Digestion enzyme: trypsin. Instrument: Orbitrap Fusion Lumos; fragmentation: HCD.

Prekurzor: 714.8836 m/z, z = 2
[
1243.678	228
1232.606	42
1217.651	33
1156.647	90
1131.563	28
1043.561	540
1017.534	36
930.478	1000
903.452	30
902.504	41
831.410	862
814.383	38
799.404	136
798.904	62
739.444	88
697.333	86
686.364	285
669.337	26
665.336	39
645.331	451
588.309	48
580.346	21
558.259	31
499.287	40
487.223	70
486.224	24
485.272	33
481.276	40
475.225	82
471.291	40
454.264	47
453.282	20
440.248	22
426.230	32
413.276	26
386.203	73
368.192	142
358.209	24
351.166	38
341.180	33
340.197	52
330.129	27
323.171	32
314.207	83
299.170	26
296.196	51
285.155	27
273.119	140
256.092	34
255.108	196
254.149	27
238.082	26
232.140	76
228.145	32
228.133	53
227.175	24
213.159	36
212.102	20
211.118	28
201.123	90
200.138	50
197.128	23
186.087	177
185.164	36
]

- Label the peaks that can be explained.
  232.140 [y2 +GR], 475.225 [y4 +NE], 588.309 [y5 +I], 645.331 [y6 +G], 323.171 [y6^2], 831.410 [y7 +W], 930.478 [y8 +V], 1043.561 [y9 +I], 1156.647 [y10 +L], 1243.678 [y11 +S], 186.087 [b2 +GQ], 273.119 [b3 +S], 386.203 [b4 +L], 499.287 [b5 +I], 814.383 [y7-NH3], 255.108 [b3-H2O], 256.092 [b3-NH3], 368.192 [b4-H2O], 481.276 [b5-H2O], 580.346 [b6-H2O], 358.209 [a4], 471.291 [a5], 200.138 [int(IN-CO)], 201.123 [int(SL)], 227.175 [int(LI)], 228.133 [int(IN)], 285.155 [int(GIN)], 296.196 [int(SLI-H2O)], 314.207 [int(SLI)]

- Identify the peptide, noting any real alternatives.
  1) GQSLIVWGINEGR	99%
Probably mixed in: VLSIDYPVPSAIR (2+, m/z 715.41): 213.159 [b2], 413.276 [b4], 739.444 [y7], 902.504 [y8], 1017.534 [y9], 1217.651 [y11]